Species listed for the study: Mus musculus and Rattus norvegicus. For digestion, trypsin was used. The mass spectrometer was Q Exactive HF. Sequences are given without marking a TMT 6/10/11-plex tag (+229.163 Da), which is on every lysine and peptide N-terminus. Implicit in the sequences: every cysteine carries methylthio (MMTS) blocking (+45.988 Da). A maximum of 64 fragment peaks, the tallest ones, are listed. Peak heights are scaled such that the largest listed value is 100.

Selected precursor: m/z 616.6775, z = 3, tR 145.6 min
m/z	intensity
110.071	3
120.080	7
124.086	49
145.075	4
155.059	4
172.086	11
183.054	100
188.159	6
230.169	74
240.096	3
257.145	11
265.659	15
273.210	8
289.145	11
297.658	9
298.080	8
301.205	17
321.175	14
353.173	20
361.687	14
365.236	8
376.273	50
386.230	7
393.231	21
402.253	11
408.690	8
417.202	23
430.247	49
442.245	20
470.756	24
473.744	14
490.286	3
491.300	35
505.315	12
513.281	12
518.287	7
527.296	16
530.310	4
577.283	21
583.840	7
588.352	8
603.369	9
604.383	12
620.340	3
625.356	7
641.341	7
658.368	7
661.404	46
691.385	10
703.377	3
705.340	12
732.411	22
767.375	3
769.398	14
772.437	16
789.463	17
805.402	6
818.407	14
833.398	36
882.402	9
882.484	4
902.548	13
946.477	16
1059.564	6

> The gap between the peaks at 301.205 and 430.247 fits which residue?
The gap equals 129.042 and corresponds to glutamate (E), which has a residue mass of 129.043.

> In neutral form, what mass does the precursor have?
Neutral mass: 1847.011 Da; formula: (m/z − 1.00728) × 3.

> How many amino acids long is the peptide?
Residues: 12.

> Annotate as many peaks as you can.
y1 = 376.27, y2 = 491.30, y3 = 604.38, y4 = 661.40, y5 = 789.46, y6 = 902.55, b1 = 301.21, b2 = 430.25, b3 = 577.28, b4 = 705.34, b5 = 833.40, b6 = 946.48, b7 = 1059.56, y5-NH3 = 772.44, y5-H2O^2 = 386.23, b3-CH4SO = 513.28, b4-CH4SO = 641.34, b5-CH4SO = 769.40, b6-CH4SO = 882.48, a1 = 273.21, a2 = 402.25, a5 = 805.40, tag ion = 230.17

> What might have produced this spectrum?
{"AEM[Oxidation]QQILQGLDK": "confident"}